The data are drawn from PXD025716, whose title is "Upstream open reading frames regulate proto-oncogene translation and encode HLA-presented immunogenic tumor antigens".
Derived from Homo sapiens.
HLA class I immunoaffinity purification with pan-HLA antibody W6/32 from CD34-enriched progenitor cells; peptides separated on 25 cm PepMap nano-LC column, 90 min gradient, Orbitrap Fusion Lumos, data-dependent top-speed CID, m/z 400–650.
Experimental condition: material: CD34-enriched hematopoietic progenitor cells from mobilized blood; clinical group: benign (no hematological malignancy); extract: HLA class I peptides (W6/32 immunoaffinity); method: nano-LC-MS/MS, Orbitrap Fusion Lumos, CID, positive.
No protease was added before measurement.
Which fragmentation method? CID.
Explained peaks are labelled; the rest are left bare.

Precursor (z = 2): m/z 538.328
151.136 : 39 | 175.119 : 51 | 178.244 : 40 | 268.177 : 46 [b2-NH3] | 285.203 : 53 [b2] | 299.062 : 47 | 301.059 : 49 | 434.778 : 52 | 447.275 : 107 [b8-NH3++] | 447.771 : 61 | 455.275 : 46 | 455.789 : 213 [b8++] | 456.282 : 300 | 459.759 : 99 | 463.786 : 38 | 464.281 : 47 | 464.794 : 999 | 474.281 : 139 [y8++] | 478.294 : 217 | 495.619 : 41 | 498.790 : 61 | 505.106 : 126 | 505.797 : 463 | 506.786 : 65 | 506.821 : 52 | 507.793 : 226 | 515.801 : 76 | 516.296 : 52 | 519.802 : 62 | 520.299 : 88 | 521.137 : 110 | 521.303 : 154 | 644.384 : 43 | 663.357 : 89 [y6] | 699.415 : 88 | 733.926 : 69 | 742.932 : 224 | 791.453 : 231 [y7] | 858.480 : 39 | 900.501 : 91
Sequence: KRKGGQVRF (prob. 0.99)
Modified residues: none; Formula: C47H82N18O11; Matched intensity: 17%; Bonds covered: 4 of 8; From protein: Hematopoietically-expressed homeobox protein HHEX (HHEX, Q03014); Position in protein: 136-144; Species: Homo sapiens; Stretches of unproven order: G4-R8